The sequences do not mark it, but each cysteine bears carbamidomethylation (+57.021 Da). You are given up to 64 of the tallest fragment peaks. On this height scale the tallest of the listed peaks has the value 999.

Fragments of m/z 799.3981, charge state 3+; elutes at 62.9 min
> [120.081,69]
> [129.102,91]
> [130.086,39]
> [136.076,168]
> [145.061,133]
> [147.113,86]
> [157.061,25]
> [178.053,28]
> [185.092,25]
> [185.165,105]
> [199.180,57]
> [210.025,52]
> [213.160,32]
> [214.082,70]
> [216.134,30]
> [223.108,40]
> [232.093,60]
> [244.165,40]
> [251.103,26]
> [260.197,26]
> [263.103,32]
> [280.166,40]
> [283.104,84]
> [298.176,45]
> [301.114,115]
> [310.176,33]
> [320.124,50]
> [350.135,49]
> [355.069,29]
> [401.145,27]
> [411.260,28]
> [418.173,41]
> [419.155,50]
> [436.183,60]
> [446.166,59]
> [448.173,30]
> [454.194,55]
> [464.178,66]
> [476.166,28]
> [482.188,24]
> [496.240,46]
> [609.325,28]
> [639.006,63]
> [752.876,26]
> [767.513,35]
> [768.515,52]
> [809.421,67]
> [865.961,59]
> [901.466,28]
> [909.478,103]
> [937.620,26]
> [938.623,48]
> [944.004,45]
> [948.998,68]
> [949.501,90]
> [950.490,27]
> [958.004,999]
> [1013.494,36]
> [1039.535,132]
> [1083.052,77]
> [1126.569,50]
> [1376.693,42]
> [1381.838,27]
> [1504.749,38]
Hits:
  SGSTVFAEIQGVIDACIKLSGM[Oxidation]P (0.70)
Precursor neutral mass: 2395.172 Da
Ions assigned:
120.08: imm. F
145.06: b2
214.08: b3-H2O
232.09: b3
263.10: y2
320.12: y3
752.88: y14^2
809.42: y15^2
1083.05: y20^2
1126.57: y21^2
1376.69: y13
1504.75: y14

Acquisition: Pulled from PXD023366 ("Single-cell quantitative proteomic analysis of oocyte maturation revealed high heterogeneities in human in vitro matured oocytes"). The sample was taken from Homo sapiens. Conditions of this sample: material: oocyte (single cell); time: metaphase II; treatment: in vitro maturation. Digest: trypsin. Instrument used: Q Exactive HF. Fragmentation used: HCD.